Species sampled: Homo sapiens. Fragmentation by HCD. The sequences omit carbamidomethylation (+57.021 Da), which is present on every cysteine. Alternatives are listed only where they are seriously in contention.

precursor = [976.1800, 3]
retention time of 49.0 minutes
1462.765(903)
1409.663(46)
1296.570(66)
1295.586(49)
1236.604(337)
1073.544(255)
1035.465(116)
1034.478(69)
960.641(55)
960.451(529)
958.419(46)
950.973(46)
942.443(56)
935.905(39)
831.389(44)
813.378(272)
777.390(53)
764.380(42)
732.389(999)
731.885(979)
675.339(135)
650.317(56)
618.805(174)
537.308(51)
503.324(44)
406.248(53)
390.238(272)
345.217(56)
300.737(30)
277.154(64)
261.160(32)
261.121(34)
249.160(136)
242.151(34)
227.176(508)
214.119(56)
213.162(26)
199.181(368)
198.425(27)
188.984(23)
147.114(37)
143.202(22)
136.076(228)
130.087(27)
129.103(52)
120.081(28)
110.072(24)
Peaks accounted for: 147.11 -> y(1) | 406.25 -> y(3) | 650.32 -> y(5) | 813.38 -> y(6) | 960.45 -> y(7) | 1073.54 -> y(8) | 1236.60 -> y(9) | 618.81 -> y(9)^2+ | 675.34 -> y(10)^2+ | 1462.77 -> y(11) | 731.89 -> y(11)^2+ | 129.10 -> y(1)-H2O | 130.09 -> y(1)-NH3 | 942.44 -> y(7)-H2O | 199.18 -> internal IL-CO | 227.18 -> internal IL | 249.16 -> internal LY-CO | 261.16 -> internal LF | 277.15 -> internal LY | 390.24 -> internal ILY | 503.32 -> internal ILYL | 537.31 -> internal LYLF | 110.07 -> H immonium | 120.08 -> F immonium | 136.08 -> Y immonium | 732.39 -> y(11)^2+ isotope
Plausible peptides:
#1 (+42.01)-KGWWEAKDKHRILYLFYEDMKK (high)
PTMs: acetylation on the N-terminus | Calculated monoisotopic mass: 2925.5000 Da | Bond coverage: 9 of 21 | Observed mass: 2925.518 Da | Residues the ladder does not order: K1-R11, E18-D19, M20-K21